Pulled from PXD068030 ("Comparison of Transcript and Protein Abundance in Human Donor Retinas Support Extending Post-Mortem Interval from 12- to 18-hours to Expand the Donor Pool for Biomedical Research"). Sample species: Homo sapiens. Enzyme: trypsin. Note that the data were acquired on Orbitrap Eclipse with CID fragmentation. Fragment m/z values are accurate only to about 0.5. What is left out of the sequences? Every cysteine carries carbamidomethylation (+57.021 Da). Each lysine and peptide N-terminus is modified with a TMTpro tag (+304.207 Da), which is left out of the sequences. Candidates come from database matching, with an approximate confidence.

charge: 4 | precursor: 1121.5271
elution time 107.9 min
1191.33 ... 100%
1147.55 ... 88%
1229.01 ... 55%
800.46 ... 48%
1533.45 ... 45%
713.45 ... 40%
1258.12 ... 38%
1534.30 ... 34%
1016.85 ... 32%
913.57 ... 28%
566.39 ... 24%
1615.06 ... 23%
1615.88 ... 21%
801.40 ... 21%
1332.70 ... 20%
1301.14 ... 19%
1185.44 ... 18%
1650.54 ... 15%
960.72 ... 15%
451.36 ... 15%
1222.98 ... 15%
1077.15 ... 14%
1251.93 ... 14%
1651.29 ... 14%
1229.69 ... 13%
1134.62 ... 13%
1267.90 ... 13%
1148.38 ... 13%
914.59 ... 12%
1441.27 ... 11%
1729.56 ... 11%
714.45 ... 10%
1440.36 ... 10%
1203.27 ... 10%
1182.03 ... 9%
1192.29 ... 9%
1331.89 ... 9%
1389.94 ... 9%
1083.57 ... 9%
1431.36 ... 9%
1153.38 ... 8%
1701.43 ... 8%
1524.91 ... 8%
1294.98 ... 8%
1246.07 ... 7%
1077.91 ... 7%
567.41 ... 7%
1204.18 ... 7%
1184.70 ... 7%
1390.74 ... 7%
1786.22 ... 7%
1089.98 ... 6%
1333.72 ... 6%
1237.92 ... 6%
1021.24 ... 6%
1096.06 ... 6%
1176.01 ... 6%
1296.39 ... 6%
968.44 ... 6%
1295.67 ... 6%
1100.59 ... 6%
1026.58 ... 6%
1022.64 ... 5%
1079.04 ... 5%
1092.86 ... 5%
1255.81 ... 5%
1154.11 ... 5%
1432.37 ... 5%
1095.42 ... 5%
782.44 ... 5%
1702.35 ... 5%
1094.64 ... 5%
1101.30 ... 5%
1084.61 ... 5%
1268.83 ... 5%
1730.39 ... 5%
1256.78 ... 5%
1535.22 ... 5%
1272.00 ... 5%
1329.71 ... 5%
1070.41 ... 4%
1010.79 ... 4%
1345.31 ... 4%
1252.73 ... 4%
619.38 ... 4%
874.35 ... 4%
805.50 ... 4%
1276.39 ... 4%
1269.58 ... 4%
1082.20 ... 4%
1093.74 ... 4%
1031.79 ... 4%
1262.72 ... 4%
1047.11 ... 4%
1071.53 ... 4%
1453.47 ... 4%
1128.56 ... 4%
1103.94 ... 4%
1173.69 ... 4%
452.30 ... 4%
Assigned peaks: y1 = 451.36 | y1 M+1 = 452.30 | y2 = 566.39 | y2 M+1 = 567.41 | y3 = 713.45 | y3 M+1 = 714.45 | y4-H2O = 782.44 | y4 = 800.46 | y4 M+1 = 801.40 | y5 = 913.57 | y5 M+1 = 914.59 | y25(3+) = 1016.85 | y6 = 1026.58 | y7 or b6-H2O = 1083.57 | y17(2+) = 1154.11 | y8 = 1184.70 | b19(2+) = 1203.27 | y18(2+) = 1222.98 | y9 = 1255.81 | y9 M+1 = 1256.78 | b20(2+) = 1267.90 | b22(2+) = 1389.94 | b23-H2O(2+) = 1431.36 | b23(2+) = 1440.36 | b24(2+) = 1533.45 | b25(2+) = 1615.06 | b26(2+) = 1650.54 | b28(2+) = 1729.56
Sequence: YQEDTCYGDAGSAFAVHDLEEDTWYATGILSFDK
Conf.: very strong, 99%
Also possible: none found
PTMs: only the fixed ones
Chemical formula: C188[13C]14H290N42[15N]4O67S
Error: +0.5 ppm
Intensity explained: 35%
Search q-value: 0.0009
Protein match: Haptoglobin (HP, P00738)
Taxon: Homo sapiens
Precursor neutral mass: 4482.079 Da
Residues the ladder does not order: Y1-D9, A10-V16, D18-L19, E21-D22, T27-G28